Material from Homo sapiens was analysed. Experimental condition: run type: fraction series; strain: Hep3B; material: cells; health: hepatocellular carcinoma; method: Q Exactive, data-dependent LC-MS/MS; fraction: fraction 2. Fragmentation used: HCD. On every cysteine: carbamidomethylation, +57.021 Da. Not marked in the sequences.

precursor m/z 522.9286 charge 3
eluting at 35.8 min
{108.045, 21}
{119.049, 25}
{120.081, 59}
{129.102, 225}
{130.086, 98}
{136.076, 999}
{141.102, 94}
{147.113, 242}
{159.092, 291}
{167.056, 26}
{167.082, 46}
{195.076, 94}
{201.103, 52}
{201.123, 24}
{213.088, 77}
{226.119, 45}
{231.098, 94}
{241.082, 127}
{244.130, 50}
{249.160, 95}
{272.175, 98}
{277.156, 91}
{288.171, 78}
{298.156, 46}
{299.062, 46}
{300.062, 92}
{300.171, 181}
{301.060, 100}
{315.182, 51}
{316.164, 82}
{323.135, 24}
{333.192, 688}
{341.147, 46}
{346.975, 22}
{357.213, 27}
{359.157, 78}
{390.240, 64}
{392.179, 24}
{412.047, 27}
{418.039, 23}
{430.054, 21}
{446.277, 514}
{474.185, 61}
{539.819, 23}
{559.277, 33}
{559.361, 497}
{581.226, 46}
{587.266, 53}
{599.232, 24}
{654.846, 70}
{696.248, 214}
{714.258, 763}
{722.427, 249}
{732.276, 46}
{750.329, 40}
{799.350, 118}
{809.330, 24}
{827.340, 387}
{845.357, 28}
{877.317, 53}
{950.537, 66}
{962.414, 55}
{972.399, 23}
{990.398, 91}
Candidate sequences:
1. EEDDKDLYILWK | high
Molecular formula: C72H107N15O24
Monoisotopic mass: 1565.7613 Da
Bonds covered: 9 of 11
Protein's organism: Homo sapiens
Order not fixed by the main ion series: none
Annotation:
147.11,y1
333.19,y2
446.28,y3
559.36,y4
722.43,y5
950.54,y7
539.82,y8^2
654.85,y10^2
732.28,b6
845.36,b7
129.10,y1-H2O
130.09,y1-NH3
315.18,y2-H2O
316.16,y2-NH3
241.08,b2-H2O
599.23,b5-H2O
714.26,b6-H2O
827.34,b7-H2O
990.40,b8-H2O
231.10,a2
244.13,int DK
249.16,int LY-CO
272.18,int LW-CO
277.16,int LY
300.17,int LW
357.21,int KDL
359.16,int DDK
390.24,int LYI
392.18,int DLY
474.19,int DDKD
136.08,Y immonium
159.09,W immonium